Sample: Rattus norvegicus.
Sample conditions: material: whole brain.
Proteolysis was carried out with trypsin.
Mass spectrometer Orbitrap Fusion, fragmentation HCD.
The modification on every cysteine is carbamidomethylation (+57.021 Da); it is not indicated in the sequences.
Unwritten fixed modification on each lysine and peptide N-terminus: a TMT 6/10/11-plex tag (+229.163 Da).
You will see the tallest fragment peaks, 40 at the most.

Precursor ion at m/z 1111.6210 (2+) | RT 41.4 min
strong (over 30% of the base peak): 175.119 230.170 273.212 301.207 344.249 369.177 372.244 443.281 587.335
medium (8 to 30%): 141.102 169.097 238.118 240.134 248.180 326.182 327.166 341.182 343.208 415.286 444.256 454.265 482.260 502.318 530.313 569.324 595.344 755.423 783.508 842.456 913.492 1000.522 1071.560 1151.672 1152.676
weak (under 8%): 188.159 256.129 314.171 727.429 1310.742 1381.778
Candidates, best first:
* AAASGPASASAPAAEILLTPAR	confident, 99%
Modifications: only the fixed ones | Theoretical neutral mass: 2221.2269 Da | Precursor error: +0.2 ppm | Matched intensity: 94% | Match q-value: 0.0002 | Source protein: Integral membrane protein 2C (Itm2c, Q5PQL7) | Species: Rattus norvegicus | Neutral mass: 2221.227 Da | Stretches of unproven order: P6-A7, P12-E15, P20-A21
Peaks accounted for: y1 at 175.119, y3 at 343.208, y4 at 444.256, y7 at 783.508, y11 at 1151.672, b1 at 301.207, b2 at 372.244, b3 at 443.281, b4 at 530.313, b5 at 587.335, b7 at 755.423, b8 at 842.456, b9 at 913.492, b10 at 1000.522, b11 at 1071.560, y3-NH3 at 326.182, b5-H2O at 569.324, a1 at 273.212, a2 at 344.249, a3 at 415.286, a4 at 502.318, a7 at 727.429, internal-PA-CO at 141.102, internal-PA at 169.097, internal-PAS-H2O at 238.118, internal-APA at 240.134, internal-PAS at 256.129, internal-AEI at 314.171, internal-PASA at 327.166, internal-PAAE at 369.177, internal-PAAEI at 482.260, internal-PAAEIL at 595.344, intact tag at 230.170, y11 13C at 1152.676